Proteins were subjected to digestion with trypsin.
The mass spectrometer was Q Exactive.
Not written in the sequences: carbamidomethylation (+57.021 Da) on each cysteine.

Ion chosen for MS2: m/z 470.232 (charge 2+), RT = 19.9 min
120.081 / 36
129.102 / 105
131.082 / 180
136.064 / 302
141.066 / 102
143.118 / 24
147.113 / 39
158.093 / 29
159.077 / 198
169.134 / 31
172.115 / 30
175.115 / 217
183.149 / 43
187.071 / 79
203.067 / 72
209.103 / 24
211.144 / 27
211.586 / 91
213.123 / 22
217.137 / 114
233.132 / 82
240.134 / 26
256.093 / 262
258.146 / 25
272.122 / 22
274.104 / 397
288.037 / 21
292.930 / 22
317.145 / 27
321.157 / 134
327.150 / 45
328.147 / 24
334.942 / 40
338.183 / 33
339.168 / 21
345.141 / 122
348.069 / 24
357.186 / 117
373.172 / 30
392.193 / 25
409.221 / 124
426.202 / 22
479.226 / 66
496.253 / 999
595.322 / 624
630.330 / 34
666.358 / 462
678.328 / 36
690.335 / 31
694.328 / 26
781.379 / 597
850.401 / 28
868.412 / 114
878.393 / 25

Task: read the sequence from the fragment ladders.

For the precursor at m/z 470.232 in charge state 2+, the neutral mass is 938.449 Da.

y ions: C-terminus first, starting mass water plus a proton (19.018):
y2 338.183: +319.165 = a gap, perhaps R + Y
y3 409.221: +71.038 = A
y4 496.253: +87.032 = S
y5 595.322: +99.069 = V
y6 666.358: +71.036 = A
y7 781.379: +115.021 = D
y8 868.412: +87.033 = S
Remaining mass between the last y ion and MH+: 71.04 = A

b series, N-terminal residue first, counted from a proton (1.007):
b2 159.077: +158.070 = a gap, perhaps A + S, or G + T
b3 274.104: +115.027 = D
b4 345.141: +71.037 = A

These steps get as far as ASDAVSA[319.165], leaving the gaps open.

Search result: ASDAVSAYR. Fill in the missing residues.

YR weighs 319.164, for the gap of 319.165.
The peptide's calculated mass is 938.446 Da.

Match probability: 99%
Marked peaks: 131.08 a2 | 141.07 b2-H2O | 158.09 y1-NH3 | 159.08 b2 | 187.07 internal-DA | 203.07 internal-SD | 240.13 internal-AVS-H2O | 256.09 b3-H2O | 258.15 internal-AVS | 274.10 b3 | 317.15 a4 | 321.16 y2-NH3 | 338.18 y2 | 345.14 b4 | 373.17 internal-SDAV | 392.19 y3-NH3 | 409.22 y3 | 426.20 b5-H2O | 479.23 y4-NH3 | 496.25 y4 | 595.32 y5 | 666.36 y6 | 781.38 y7 | 850.40 y8-H2O | 868.41 y8